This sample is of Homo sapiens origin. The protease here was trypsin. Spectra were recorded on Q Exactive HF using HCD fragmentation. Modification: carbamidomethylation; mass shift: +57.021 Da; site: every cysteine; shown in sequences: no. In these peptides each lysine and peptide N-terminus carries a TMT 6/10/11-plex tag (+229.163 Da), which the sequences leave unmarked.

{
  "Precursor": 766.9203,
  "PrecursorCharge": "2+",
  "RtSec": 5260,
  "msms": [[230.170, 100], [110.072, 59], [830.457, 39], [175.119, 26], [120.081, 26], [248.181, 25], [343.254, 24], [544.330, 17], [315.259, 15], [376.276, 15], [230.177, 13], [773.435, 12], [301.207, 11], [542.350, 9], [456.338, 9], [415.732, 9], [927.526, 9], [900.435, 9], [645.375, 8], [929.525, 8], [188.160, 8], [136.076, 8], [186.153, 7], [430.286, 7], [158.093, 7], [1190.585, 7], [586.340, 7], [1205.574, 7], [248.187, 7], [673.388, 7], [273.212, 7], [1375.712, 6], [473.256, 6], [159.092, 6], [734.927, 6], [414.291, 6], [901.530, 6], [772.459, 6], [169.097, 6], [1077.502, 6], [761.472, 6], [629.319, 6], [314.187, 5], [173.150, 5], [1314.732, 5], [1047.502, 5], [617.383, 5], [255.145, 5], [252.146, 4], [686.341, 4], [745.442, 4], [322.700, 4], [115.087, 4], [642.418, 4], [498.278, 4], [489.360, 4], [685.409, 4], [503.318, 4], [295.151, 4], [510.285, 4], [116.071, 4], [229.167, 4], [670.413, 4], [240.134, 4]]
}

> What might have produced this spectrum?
{"ILWGNNHFFR": "99%"}

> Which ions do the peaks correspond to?
  110.072 imm(H)
  120.081 imm(F)
  158.093 y1-NH3
  159.092 imm(W)
  175.119 y1
  230.170 whole tag
  315.259 a1
  343.254 b1
  456.338 b2
  642.418 b3
  927.526 b6
  1077.502 y8
  1190.585 y9
Likely also present: AIQMVANSLK, charge 2, m/z 766.97; its peaks: y1 376.276, b2 414.291, y2 489.360, b3 542.350, b4 673.388, y5 761.472, b5 772.459